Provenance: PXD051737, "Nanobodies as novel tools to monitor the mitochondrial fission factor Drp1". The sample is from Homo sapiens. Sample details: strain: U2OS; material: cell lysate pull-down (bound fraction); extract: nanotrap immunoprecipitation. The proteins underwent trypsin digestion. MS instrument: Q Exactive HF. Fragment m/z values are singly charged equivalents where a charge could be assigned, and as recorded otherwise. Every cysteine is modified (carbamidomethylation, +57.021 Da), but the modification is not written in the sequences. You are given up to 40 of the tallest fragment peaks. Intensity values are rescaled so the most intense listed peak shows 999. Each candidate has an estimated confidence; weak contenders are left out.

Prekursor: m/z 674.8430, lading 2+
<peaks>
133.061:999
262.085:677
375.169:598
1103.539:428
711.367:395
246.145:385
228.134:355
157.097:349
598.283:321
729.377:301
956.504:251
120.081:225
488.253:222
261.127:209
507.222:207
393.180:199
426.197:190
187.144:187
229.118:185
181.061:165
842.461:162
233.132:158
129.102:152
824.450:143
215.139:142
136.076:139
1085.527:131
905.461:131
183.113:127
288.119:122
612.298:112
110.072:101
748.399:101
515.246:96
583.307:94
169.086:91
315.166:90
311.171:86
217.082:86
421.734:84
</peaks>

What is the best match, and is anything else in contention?
VGASEATLLNM(+15.99)LN
ID confidence: high
Lower-ranked matches: none found

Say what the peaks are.
129.102 = a2, 133.061 = y1, 157.097 = b2, 187.144 = internal TL-CO, 215.139 = internal TL, 217.082 = internal SE, 228.134 = b3, 229.118 = y2-NH3, 233.132 = internal M(+15.99)L-CO, 246.145 = y2, 261.127 = internal M(+15.99)L, 262.085 = internal NM(+15.99), 288.119 = internal ASE, 315.166 = b4, 375.169 = y3-H2O, 393.180 = y3, 426.197 = b5-H2O, 488.253 = internal LLNM(+15.99), 507.222 = y4, 515.246 = b6, 598.283 = b7-H2O, 711.367 = b8-H2O, 729.377 = b8, 824.450 = b9-H2O, 842.461 = b9, 956.504 = b10, 1085.527 = b11-H2O, 1103.539 = b11

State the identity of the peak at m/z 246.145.
The peak at m/z 246.145 is y2: the last 2 residues (LN), charge 1+.

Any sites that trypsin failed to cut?
Missed cleavages: none.